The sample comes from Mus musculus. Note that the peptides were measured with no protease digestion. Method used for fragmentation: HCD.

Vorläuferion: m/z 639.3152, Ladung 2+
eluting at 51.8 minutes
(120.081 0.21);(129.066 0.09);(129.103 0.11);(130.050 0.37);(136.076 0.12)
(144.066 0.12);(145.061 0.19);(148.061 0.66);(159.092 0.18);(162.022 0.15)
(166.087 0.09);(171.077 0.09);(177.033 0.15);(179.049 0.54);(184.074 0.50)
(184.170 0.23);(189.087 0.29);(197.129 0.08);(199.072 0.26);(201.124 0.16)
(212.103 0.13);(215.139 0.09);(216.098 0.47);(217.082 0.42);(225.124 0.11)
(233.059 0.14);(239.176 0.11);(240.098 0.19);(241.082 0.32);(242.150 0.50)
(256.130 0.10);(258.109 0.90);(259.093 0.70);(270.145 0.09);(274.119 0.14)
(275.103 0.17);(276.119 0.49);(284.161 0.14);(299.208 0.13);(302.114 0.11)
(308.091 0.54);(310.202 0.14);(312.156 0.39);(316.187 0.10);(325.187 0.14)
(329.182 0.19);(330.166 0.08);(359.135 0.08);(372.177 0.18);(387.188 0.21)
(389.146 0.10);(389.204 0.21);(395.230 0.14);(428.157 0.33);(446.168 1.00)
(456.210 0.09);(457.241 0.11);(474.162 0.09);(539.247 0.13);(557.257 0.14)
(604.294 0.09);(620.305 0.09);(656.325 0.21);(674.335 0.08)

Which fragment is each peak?
y1 = 148.061, y2 = 276.119, y3 = 389.204, y5 = 604.294, b2 = 217.082, b3 = 330.166, b4 = 387.188, b7 = 674.335, y1-H2O = 130.050, y2-H2O = 258.109, y2-NH3 = 259.093, y3-NH3 = 372.177, b2-H2O = 199.072, b3-H2O = 312.156, b5-H2O = 456.210, b6-H2O = 557.257, b7-H2O = 656.325, a2 = 189.087, internal-SQL = 329.182, internal-SQLQ = 457.241

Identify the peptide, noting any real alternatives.
DTLGSTVSQLQE, near certain

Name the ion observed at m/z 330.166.
What appears at m/z 330.166 is b3, namely the first 3 residues (DTL), charge 1+.

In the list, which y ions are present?
y1, y2, y3 and y5.

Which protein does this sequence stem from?
Apolipoprotein A-I (Apoa1, Q00623), residues 74 to 85.

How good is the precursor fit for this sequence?
The error is +0.9 ppm, given a calculated m/z of 639.3146.